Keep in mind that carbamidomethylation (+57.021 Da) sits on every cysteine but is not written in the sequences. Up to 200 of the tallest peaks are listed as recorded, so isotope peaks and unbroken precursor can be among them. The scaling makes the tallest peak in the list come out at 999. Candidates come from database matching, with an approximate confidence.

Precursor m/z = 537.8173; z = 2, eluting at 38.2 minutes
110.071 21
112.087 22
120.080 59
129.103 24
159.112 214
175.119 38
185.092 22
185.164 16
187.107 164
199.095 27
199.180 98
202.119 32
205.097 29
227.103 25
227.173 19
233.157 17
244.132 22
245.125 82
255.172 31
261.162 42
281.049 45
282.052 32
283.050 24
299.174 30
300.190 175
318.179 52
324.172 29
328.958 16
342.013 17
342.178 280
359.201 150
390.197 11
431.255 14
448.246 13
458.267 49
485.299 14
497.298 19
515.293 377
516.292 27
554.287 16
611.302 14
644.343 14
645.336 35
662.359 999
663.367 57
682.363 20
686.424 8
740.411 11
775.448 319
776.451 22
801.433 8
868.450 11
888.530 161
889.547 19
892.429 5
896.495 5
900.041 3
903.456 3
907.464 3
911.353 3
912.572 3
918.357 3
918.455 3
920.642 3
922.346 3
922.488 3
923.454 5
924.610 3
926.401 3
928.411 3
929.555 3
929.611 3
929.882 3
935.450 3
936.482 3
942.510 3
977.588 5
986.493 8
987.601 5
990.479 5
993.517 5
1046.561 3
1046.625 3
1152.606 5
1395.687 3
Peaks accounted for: 175.119 [y1], 359.201 [y3], 458.267 [y4], 515.293 [y5], 662.359 [y6], 775.448 [y7], 888.530 [y8], 987.601 [y9], 187.107 [b2], 300.190 [b3], 245.125 [y2-NH3], 342.178 [y3-NH3], 644.343 [y6-H2O], 645.336 [y6-NH3], 485.299 [y9-H2O(2+)], 159.112 [a2], 185.092 [int(PS)], 199.180 [int(LI-CO)], 205.097 [int(FG)], 227.173 [int(LI)], 318.179 [int(IFG)], 112.087 [immonium R-NH3], 120.080 [immonium F], 516.292 [y5 iso1], 663.367 [y6 iso1], 776.451 [y7 iso1]
Candidate sequences:
1. SVLIFGVPSR (0.99)
Mods: none | Formula: C50H83N13O13 | Mass error: -3.1 ppm | Bond coverage: 8 of 9 | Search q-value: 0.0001 | Taxon: Oryctolagus cuniculus | Order taken from the database: P8-S9

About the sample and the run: The sample is from Oryctolagus cuniculus. Recorded for this sample: strain: paternal line R; material: seminal plasma; extract: 1D SDS-PAGE gel slices, in-gel trypsin digest. The sample was digested using trypsin. The instrument in this experiment was TripleTOF 5600.